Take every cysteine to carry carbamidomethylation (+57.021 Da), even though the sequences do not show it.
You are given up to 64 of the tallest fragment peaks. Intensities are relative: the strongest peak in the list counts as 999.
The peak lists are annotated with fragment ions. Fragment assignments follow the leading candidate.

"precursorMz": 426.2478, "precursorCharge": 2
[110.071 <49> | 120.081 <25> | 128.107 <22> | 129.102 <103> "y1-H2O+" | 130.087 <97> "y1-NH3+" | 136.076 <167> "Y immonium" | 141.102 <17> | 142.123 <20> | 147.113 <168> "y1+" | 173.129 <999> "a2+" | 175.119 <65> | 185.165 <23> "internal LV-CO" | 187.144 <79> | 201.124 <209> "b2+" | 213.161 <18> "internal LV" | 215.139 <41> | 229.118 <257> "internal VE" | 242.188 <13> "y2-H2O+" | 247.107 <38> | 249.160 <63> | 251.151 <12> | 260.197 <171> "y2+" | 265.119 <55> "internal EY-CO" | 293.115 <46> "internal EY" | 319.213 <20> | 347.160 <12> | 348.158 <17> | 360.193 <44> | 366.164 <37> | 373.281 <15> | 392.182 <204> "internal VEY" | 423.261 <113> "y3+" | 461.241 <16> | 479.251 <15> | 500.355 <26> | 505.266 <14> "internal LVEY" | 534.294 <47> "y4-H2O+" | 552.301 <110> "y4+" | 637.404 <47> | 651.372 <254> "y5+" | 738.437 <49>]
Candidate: SLVEYIK (0.99)
Chemical formula: C40H66N8O12
Monoisotopic mass: 850.4800 Da
Backbone bonds with an ion: 5 of 6
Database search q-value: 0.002
Protein match: S-methyl-5-thioribose kinase (LOC101249769, A0A3Q7ESA9)
Position in protein: 13-19

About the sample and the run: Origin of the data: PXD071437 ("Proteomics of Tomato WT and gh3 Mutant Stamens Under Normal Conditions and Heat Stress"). This one is from Solanum lycopersicum. Sample details: strain: Micro-Tom; material: stamens from 10 mm floral buds. Peptides were produced with trypsin as the protease. Acquired on Q Exactive.